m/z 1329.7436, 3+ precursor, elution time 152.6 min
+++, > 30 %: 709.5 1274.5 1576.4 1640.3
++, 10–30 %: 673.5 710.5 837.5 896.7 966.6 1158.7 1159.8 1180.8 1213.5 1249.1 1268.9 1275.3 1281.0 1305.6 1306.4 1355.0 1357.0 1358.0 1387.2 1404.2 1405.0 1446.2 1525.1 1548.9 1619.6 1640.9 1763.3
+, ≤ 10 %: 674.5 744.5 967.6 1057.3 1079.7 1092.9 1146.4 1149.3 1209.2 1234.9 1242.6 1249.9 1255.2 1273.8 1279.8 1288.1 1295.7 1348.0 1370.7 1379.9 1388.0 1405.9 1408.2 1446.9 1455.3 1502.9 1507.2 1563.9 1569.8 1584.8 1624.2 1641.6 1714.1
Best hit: (+229.16)-YLC(+57.02)DEQK(+229.16)ELQALYALQALVVTLEQPPNLLR
Probability: 90%
Formula: C175[13C]8H298N42[15N]2O52S | Precursor error: +3.3 ppm | Explained intensity: 42% | Stretches of unproven order: Y1-Y13, P25-R30
Fragment assignments:
y6+ 709.5
y6+ isotope 710.5
y7+ 837.5
y8+ 966.6
y8+ isotope 967.6
b13++ 1057.3
y9+ 1079.7
b14++ 1092.9
b15++ 1149.3
y10+ 1180.8
b16++ 1213.5
b17++ 1249.1
y11+ 1279.8
b18++ 1305.6
b19++ 1355.0
b20++ 1404.2
b23++ 1576.4
b24++ 1640.3

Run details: This one is from Homo sapiens. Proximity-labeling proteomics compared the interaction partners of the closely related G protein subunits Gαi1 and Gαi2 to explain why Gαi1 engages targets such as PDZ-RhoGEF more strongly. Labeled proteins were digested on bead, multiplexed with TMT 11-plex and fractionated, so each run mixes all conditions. Digest: trypsin. Recorded with CID fragmentation (instrument: Orbitrap Fusion). Expect fragment mass errors of up to 0.5 m/z.